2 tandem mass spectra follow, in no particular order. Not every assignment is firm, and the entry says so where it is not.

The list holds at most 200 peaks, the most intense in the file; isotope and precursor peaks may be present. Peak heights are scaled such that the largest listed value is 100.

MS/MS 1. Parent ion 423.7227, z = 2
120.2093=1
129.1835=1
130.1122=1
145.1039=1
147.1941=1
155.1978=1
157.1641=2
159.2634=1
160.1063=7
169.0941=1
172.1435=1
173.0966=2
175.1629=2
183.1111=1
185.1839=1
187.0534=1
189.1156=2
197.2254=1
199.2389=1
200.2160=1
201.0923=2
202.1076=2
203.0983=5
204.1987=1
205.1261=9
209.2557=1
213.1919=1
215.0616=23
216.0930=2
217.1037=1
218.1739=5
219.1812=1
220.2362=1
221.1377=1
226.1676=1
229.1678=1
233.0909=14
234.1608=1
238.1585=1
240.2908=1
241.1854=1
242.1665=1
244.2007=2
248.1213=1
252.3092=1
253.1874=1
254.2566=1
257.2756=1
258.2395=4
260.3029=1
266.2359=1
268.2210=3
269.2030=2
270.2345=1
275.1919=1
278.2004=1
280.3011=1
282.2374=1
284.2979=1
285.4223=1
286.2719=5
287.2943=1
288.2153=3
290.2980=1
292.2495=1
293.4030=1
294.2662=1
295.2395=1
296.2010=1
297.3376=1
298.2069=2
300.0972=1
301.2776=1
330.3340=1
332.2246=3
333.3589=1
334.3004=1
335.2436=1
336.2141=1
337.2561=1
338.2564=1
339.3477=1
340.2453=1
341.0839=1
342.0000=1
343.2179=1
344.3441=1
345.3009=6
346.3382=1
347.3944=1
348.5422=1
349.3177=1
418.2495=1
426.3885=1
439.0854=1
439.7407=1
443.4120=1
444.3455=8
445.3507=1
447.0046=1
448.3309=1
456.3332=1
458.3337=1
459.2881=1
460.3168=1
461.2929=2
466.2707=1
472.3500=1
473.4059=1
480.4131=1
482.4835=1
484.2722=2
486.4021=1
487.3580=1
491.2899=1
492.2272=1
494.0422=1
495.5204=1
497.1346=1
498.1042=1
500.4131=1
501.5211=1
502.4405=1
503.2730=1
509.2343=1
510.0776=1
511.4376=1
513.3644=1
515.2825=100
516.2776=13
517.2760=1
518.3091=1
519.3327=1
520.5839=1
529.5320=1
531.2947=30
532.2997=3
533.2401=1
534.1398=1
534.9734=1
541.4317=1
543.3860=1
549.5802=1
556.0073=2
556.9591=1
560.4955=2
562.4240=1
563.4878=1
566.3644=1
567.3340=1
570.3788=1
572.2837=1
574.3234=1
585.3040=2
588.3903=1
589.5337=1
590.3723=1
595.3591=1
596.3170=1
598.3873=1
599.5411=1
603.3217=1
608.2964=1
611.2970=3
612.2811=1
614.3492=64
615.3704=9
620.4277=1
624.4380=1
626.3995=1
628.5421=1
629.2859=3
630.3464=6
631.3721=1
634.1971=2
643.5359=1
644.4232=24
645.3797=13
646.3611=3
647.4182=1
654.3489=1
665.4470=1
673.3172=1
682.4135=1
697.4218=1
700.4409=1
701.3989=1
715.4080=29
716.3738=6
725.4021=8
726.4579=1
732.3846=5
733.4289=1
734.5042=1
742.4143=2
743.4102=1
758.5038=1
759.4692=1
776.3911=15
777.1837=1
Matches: {"MTVPAEAK": "good"}
Monoisotopic mass: 845.4317 Da | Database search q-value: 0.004 | Precursor neutral mass: 845.431 Da
What each peak is: 515.2825 (y5); 614.3492 (y6); 715.4080 (y7); 233.0909 (b2); 629.2859 (b6); 596.3170 (y6-H2O); 611.2970 (b6-H2O); 169.0941 (PA internal); 516.2776 (y5 13C); 517.2760 (y5 13C2)

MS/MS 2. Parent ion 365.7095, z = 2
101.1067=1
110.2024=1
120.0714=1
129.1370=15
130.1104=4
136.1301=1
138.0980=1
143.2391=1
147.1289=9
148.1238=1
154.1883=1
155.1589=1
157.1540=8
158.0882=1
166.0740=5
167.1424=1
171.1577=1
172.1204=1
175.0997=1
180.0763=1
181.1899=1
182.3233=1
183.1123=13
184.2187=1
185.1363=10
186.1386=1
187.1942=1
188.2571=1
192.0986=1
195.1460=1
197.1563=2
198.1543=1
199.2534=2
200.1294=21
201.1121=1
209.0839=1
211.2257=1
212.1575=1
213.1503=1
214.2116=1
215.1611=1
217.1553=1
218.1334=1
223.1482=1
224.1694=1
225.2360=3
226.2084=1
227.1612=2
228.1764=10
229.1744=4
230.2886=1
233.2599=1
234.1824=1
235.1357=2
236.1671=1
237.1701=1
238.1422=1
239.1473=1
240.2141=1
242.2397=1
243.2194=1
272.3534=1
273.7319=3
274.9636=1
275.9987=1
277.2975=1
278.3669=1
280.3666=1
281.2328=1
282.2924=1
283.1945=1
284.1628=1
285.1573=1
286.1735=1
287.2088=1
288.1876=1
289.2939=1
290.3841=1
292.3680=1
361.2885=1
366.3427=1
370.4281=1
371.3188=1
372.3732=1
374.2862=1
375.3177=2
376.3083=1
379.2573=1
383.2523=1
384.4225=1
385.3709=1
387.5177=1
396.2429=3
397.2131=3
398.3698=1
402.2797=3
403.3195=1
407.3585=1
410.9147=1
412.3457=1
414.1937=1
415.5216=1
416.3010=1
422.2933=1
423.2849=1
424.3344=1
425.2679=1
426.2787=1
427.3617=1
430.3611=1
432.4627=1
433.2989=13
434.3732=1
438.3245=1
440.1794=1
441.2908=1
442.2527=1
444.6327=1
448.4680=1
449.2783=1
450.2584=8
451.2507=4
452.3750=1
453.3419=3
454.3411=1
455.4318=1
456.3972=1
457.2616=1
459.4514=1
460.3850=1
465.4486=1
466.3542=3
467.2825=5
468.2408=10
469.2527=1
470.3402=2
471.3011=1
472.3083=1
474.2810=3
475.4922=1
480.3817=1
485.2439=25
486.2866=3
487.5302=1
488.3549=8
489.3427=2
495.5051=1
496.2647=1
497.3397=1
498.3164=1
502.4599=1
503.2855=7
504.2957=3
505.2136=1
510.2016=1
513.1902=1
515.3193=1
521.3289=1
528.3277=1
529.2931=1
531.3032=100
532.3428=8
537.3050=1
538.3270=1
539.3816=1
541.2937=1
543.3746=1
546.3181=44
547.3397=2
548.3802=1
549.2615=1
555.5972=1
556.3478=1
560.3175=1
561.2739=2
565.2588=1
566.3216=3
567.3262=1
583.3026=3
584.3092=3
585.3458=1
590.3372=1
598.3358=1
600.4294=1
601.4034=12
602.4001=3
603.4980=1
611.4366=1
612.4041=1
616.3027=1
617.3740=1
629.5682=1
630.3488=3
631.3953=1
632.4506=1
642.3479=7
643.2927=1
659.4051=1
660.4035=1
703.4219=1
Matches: {"AQGLDVK": "tentative"}
Precursor neutral mass: 729.404 Da
What each peak is: 474.2810 (y4); 531.3032 (y5); 485.2439 (b5); 457.2616 (y4-NH3); 642.3479 (y6-NH3); 414.1937 (QGLD internal); 101.1067 (imm(K))

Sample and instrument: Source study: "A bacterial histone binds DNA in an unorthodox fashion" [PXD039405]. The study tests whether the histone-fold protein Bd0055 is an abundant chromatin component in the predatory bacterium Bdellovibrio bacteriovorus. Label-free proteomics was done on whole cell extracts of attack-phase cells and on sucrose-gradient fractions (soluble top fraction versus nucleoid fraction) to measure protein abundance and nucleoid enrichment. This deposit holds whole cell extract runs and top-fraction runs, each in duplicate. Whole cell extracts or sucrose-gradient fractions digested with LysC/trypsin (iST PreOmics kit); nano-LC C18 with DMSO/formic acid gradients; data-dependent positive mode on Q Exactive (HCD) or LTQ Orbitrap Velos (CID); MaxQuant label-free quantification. The sample: organism: Bdellovibrio bacteriovorus; material: cells; extract: sucrose gradient top fraction (soluble cytosolic proteins); method: LTQ Orbitrap Velos, CID, 120 min stepped gradient. The digestion used trypsin. Fragmented using CID.